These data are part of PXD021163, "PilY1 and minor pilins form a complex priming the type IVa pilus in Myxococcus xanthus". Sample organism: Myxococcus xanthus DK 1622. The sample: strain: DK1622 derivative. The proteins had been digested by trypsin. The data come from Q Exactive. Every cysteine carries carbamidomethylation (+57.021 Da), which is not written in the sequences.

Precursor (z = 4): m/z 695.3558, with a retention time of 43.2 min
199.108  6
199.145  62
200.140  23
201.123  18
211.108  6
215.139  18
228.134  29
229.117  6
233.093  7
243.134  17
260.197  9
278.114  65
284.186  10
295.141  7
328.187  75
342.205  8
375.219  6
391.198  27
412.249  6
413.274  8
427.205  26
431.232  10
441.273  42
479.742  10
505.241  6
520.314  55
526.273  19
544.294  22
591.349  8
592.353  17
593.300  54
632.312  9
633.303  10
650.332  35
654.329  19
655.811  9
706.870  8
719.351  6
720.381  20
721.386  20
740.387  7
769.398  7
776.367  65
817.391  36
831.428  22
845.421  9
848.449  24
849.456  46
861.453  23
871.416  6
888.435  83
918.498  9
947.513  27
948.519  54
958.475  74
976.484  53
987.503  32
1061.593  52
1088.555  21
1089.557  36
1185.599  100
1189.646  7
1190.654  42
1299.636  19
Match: FRAQESGLSIYNINPTVAYQVHDR, probability 99%
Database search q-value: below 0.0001; Taxon: Myxococcus xanthus; Observed mass: 2777.394 Da; Residues the ladder does not order: F1-A3, Q4-E5, L8-S9, Y11-N12, H22-R24
Annotation: {"y3 +HDR": 427.21, "y4 +V": 526.27, "y5 +Q": 654.33, "y6 +Y": 817.39, "y7 +A": 888.44, "y8 +V": 987.50, "y9 +T": 1088.56, "y10 +P": 1185.60, "y10^2": 593.30, "y11 +N": 1299.64, "y11^2": 650.33, "y12^2 +I": 706.87, "y14^2 +YN": 845.42, "b3 +FRA": 375.22, "b5 +QE": 632.31, "b6 +S": 719.35, "b7 +G": 776.37, "b9 +LS": 976.48, "b10 +I": 1089.56, "b13^2 +YNI": 740.39, "y7-NH3": 871.42, "b4-H2O^2": 243.13, "b9-H2O": 958.48, "b9-H2O^2": 479.74, "internal-PT": 199.11, "internal-NI-CO": 200.14, "internal-LS": 201.12, "internal-NI": 228.13, "internal-YN": 278.11, "internal-IYN": 391.20, "internal-YNIN": 505.24}